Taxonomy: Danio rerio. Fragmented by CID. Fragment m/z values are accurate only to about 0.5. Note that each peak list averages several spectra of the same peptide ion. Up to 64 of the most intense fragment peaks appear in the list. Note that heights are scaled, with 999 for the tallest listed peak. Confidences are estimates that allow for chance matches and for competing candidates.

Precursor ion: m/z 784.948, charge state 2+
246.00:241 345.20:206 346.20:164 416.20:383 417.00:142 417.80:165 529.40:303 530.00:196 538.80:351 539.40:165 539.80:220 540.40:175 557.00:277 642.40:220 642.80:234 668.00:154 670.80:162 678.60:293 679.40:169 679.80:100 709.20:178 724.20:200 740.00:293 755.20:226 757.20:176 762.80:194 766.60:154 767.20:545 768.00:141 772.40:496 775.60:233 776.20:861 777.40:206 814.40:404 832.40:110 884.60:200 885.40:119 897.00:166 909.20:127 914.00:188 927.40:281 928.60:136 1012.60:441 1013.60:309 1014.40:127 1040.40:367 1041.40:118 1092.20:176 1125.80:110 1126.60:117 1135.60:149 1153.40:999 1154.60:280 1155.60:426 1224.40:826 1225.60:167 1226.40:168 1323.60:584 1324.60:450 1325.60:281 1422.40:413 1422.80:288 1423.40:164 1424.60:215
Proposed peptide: E(-18.01)TSGSLQEILLAVVK
Est. probability: 0.99
Chemical formula: C70H121N17O23
Monoisotopic mass: 1567.8821 Da
Bond coverage: 10 of 14
What each peak is: 1153.40 [b11], 776.20 [parent-H2O^2], 1224.40 [b12], 1323.60 [b13], 1324.60 [b13+i], 1012.60 [y9], 814.40 [b8], 416.20 [y4], 1040.40 [b10], 1013.60 [y9+i], 529.40 [y5], 1422.80 [b14], 927.40 [b9], 1154.60 [b11+i], 557.00 [b6], 246.00 [y2], 755.20 [y7], 642.40 [y6], 345.20 [y3], 884.60 [y8], 1225.60 [b12+i], 1135.60 [b11-H2O], 928.60 [b9+i], 909.20 [b9-H2O], 885.40 [y8+i], 1041.40 [b10+i], 1125.80 [y10]